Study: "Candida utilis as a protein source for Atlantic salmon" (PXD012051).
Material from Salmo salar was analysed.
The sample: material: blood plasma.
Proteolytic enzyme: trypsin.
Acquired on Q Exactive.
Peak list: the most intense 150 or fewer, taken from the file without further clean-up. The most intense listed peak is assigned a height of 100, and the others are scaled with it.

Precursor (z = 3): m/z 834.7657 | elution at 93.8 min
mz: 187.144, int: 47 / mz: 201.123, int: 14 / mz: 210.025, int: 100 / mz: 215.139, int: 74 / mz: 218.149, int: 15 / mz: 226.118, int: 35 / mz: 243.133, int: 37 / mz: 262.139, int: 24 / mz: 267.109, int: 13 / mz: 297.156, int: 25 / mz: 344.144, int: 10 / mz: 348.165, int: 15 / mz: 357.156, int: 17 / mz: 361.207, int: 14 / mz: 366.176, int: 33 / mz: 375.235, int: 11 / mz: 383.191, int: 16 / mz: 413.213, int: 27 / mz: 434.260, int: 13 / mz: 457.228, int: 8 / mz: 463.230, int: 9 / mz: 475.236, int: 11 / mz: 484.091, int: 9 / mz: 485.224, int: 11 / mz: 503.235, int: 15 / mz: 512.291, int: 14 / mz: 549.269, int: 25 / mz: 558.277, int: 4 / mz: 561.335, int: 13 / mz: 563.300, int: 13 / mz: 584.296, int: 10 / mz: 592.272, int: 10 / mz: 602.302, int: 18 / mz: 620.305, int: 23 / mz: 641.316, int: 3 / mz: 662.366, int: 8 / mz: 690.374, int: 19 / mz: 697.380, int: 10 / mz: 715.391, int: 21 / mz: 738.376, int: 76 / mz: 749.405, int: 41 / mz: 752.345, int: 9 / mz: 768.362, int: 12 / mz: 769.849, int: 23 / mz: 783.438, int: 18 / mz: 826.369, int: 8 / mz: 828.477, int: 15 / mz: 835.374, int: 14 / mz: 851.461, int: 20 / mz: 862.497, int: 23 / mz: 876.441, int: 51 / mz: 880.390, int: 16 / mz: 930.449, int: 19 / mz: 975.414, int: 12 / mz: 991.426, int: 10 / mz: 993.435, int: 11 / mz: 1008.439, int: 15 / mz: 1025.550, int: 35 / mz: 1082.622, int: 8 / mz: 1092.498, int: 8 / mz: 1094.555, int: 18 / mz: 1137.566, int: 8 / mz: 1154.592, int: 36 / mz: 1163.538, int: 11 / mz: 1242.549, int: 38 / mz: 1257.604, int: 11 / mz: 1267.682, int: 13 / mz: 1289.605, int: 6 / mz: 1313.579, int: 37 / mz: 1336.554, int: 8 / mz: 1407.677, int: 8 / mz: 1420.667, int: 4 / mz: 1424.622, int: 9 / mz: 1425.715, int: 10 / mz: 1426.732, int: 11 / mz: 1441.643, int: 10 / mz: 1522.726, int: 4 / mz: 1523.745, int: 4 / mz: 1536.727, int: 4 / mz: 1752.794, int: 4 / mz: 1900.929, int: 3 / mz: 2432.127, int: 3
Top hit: GKGQGILEVVTYYNELPEVHEK (good, 90%)
Mods: none
Calculated monoisotopic mass: 2501.2802 Da
Explained intensity: 18%
Cleavages seen: 9 of 21
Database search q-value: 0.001
Observed mass: 2501.275 Da
Stretches of unproven order: G1-E8, V9-T11, N14-E15, H20-K22
Identified fragments:
  226.12 b3-NH3
  413.21 y3
  512.29 y4
  620.31 y10-H2O++
  641.32 y5
  738.38 y6
  752.35 y12-H2O++
  783.44 b8
  851.46 y7
  1082.62 b11
  1094.56 y9
  1257.60 y10
  1420.67 y11
Apparently also in the isolation window: MPQASFQEMAGMVDK, charge 2, m/z 835.37; its peaks: y2 262.14, b3 357.16, y3 361.21, y5 549.27, y8 880.39, y11 1242.55, y12 1313.58, y13 1441.64